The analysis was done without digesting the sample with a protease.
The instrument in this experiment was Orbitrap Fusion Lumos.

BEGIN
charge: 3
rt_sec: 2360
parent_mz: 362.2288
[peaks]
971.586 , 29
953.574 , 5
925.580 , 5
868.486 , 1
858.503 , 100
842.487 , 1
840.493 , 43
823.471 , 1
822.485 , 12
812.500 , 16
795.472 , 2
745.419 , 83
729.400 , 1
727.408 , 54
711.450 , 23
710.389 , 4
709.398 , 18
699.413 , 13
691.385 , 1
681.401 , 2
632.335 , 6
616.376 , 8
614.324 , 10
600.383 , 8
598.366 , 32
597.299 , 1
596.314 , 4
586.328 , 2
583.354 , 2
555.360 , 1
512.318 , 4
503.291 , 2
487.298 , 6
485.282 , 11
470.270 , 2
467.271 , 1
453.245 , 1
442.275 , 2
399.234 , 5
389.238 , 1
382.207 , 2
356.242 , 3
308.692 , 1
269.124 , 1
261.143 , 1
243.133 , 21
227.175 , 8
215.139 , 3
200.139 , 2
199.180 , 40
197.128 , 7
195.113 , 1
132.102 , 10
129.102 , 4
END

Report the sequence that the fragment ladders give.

Precursor at m/z 362.2288 and 3+, hence neutral mass 1083.665 Da.

The y ions, taken from the C-terminus, build up from water plus a proton (19.018):
y1 132.102: +113.084 = L/I
y2 261.143: +129.041 = E
y3 389.238: +128.095 = K
y5 616.376: +227.138 = maybe A + R, or L/I + N, or Q + V; order not shown
y6 745.419: +129.043 = E
y7 858.503: +113.084 = L/I
y8 971.586: +113.083 = L/I
From the end of the y ladder to the whole peptide (MH+): 113.09 = L/I

In the b series, reading runs from the N-terminus and begins at a proton (1.007):
b2 227.175: +226.168 = a gap consistent with L/I + L/I
b? 953.574: +726.399 = residues left unassigned
From the final b ion to the full peptide (MH+, water subtracted): 113.09 = L/I

What the steps support is LLLE[227.138 Da]KEL; they leave the rest open. Mass does not tell L from I, so L stands for either.

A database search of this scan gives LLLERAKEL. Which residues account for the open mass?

227.138: RA, 227.138 by calculation
The whole peptide comes to 1083.665 Da, against 1083.665 measured.

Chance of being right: 99%
Explained peaks: 132.102 -> y1+ | 261.143 -> y2+ | 389.238 -> y3+ | 616.376 -> y5+ | 308.692 -> y5++ | 745.419 -> y6+ | 858.503 -> y7+ | 971.586 -> y8+ | 227.175 -> b2+ | 953.574 -> b8+ | 243.133 -> y2-H2O+ | 598.366 -> y5-H2O+ | 727.408 -> y6-H2O+ | 840.493 -> y7-H2O+ | 199.180 -> a2+ | 925.580 -> a8+ | 200.139 -> internal AK | 356.242 -> internal RAK | 399.234 -> internal LER | 470.270 -> internal LERA | 485.282 -> internal ERAK | 512.318 -> internal LLER